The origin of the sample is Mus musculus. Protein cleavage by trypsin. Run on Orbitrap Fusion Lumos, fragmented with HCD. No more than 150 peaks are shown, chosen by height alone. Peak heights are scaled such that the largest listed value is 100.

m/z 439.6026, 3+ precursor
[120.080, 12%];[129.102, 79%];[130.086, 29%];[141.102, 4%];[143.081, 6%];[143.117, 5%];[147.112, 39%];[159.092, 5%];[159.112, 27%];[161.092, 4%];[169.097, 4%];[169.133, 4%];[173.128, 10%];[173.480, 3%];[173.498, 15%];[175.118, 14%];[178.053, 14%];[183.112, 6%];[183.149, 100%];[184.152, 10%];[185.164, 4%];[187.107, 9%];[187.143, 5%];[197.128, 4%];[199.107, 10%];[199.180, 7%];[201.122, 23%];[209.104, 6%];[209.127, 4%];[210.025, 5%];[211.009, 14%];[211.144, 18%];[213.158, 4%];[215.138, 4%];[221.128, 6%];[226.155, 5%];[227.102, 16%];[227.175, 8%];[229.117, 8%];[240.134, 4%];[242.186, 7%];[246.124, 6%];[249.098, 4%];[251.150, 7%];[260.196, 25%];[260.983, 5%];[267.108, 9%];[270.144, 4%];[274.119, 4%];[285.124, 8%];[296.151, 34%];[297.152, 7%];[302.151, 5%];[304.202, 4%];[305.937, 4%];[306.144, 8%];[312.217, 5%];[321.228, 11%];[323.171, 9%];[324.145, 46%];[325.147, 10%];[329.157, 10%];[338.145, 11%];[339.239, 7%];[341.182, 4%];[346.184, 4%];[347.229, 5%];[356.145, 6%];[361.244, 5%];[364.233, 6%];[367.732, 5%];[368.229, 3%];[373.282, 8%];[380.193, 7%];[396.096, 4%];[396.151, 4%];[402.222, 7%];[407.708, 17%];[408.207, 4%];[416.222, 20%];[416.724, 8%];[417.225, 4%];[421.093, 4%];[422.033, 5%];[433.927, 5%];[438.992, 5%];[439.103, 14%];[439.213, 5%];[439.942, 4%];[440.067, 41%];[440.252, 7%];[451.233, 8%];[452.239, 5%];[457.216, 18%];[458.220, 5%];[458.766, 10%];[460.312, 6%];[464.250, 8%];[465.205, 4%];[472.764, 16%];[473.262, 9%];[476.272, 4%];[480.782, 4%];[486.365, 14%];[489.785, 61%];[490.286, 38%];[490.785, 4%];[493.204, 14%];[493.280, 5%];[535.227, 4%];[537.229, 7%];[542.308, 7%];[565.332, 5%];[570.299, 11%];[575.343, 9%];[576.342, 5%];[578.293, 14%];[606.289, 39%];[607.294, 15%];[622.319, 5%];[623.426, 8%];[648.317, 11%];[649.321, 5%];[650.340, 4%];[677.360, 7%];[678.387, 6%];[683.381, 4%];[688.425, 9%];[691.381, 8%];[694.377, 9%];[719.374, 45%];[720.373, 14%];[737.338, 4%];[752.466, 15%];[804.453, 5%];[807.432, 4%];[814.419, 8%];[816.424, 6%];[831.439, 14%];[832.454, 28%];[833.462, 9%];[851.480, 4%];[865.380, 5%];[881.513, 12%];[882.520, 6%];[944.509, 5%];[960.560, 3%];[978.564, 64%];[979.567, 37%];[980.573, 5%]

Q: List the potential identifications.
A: KPIPEEHLILK 0.99

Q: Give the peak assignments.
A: {"147.112": "y(1)", "260.196": "y(2)", "373.282": "y(3)", "187.143": "y(3)^2", "486.365": "y(4)", "623.426": "y(5)", "312.217": "y(5)^2", "752.466": "y(6)", "881.513": "y(7)", "978.564": "y(8)", "489.785": "y(8)^2", "226.155": "b(2)", "339.239": "b(3)", "565.332": "b(5)", "694.377": "b(6)", "831.439": "b(7)", "416.222": "b(7)^2", "944.509": "b(8)", "472.764": "b(8)^2", "129.102": "y(1)-H2O", "130.086": "y(1)-NH3", "242.186": "y(2)-H2O", "367.732": "y(6)-H2O^2", "960.560": "y(8)-H2O", "480.782": "y(8)-H2O^2", "209.127": "b(2)-NH3", "321.228": "b(3)-H2O", "677.360": "b(6)-NH3", "814.419": "b(7)-NH3", "407.708": "b(7)-NH3^2", "464.250": "b(8)-NH3^2", "433.927": "p-NH3^3", "356.145": "PEE internal", "364.233": "HLI internal", "380.193": "EHL internal", "396.151": "EEH internal", "493.204": "PEEH internal", "493.280": "EHLI internal", "606.289": "PEEHL internal", "719.374": "PEEHLI internal", "408.207": "b(7)-NH3^2 13C", "416.724": "b(7)^2 13C", "417.225": "b(7)^2 13C2", "473.262": "b(8)^2 13C", "490.286": "y(8)^2 13C", "490.785": "y(8)^2 13C2", "607.294": "PEEHL internal 13C", "720.373": "PEEHLI internal 13C", "882.520": "y(7) 13C", "979.567": "y(8) 13C", "980.573": "y(8) 13C2"}

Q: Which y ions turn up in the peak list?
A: y1, y2, y3, y4, y5, y6, y7 and y8.